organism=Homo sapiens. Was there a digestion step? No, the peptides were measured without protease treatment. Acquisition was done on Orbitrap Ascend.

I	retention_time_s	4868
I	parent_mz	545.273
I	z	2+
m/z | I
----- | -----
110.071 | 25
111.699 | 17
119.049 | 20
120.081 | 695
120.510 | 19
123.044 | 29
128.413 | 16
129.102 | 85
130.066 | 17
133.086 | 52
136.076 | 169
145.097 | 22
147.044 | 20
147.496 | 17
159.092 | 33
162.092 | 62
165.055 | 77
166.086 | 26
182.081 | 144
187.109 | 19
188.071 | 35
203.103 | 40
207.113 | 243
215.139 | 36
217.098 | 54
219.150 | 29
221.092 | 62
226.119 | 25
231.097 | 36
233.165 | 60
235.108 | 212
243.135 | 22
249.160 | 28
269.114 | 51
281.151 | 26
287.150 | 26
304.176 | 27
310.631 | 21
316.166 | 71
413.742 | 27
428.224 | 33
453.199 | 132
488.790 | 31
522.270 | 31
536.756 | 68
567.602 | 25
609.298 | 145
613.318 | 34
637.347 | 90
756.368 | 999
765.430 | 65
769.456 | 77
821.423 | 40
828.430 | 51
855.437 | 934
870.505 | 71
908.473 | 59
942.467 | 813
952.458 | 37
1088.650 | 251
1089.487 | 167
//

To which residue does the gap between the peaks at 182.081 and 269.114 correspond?
The step is 87.033; serine (S) has residue mass 87.032 and matches it.

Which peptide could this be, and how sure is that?
- FSVFRPSSY 99%

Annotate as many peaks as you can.
182.081  y1
269.114  y2
453.199  y4
609.298  y5
756.368  y6
855.437  y7
428.224  y7^2
942.467  y8
235.108  b2
637.347  b5
821.423  b7
908.473  b8
217.098  b2-H2O
316.166  b3-H2O
207.113  a2
536.756  precursor-NH3^2
187.109  int SV
304.176  int FR
120.081  imm(F)
136.076  imm(Y)

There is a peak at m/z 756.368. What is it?
The peak at m/z 756.368 is assigned to y6, which represents the last 6 residues (FRPSSY), charge 1+.